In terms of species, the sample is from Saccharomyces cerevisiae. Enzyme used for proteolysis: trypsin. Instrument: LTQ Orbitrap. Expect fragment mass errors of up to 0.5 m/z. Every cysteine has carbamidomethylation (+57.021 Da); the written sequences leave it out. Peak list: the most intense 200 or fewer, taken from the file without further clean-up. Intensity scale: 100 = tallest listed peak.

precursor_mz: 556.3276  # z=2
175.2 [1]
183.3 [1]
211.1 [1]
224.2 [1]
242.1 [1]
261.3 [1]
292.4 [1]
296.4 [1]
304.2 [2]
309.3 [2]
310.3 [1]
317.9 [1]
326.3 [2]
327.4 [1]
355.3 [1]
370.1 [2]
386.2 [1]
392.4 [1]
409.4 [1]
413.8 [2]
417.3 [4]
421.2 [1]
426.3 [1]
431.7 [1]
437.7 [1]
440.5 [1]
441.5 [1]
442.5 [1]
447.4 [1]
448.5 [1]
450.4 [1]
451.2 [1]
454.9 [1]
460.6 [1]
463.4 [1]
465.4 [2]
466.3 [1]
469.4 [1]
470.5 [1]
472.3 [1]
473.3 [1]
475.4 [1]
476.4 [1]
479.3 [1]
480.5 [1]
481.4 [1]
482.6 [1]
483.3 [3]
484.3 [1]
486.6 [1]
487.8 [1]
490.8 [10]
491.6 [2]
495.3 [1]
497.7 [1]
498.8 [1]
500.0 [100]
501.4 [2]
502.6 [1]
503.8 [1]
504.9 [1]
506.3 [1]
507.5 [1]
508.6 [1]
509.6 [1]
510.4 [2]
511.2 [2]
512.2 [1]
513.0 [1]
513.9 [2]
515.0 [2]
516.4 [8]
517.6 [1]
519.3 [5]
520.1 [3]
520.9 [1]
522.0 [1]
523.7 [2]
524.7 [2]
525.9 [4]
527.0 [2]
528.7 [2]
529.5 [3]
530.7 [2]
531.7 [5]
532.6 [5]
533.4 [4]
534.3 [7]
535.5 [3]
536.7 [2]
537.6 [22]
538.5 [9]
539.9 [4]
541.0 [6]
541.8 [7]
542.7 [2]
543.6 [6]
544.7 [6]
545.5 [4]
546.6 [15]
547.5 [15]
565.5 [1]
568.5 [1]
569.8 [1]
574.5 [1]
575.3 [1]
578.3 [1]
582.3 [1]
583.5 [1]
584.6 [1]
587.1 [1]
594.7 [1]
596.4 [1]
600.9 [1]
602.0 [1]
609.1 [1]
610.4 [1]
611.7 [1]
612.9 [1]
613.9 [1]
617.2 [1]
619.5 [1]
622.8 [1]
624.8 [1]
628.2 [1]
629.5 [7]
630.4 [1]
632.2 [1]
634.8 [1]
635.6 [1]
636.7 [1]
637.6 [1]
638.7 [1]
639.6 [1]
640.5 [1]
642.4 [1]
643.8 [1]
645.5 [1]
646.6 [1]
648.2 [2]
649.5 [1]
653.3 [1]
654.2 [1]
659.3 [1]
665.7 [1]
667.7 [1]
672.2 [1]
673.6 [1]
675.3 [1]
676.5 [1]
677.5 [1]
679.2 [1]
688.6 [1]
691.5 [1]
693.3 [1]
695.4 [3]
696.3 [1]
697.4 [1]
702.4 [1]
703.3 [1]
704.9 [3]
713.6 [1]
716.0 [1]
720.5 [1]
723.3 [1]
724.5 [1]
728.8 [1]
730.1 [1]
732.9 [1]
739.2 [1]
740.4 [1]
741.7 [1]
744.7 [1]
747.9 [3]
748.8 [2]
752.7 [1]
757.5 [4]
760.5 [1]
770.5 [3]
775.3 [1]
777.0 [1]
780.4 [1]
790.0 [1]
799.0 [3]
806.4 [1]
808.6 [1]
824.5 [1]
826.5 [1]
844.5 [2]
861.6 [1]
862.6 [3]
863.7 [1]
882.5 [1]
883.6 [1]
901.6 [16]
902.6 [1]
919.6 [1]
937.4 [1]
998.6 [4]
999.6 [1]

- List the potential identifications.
  IPGSQIVIER (prob. 0.99)

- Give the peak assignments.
  304.2: y2, 417.3: y3, 483.3: b5, 484.3: b5 iso1, 490.8: y9-H2O^2, 500.0: y9^2, 516.4: y4, 547.5: precursor-H2O^2, 629.5: y5, 630.4: y5 iso1, 695.4: b7, 696.3: b7 iso1, 757.5: y6, 844.5: y7, 901.6: y8, 902.6: y8 iso1, 998.6: y9, 999.6: y9 iso1

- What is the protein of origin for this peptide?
  Syntaxin PEP12 (PEP12, P32854), residues 174 to 183.

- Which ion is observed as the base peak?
  The signal at m/z 500.0 corresponds to y9^2, namely the last 9 residues (PGSQIVIER), charge 2+.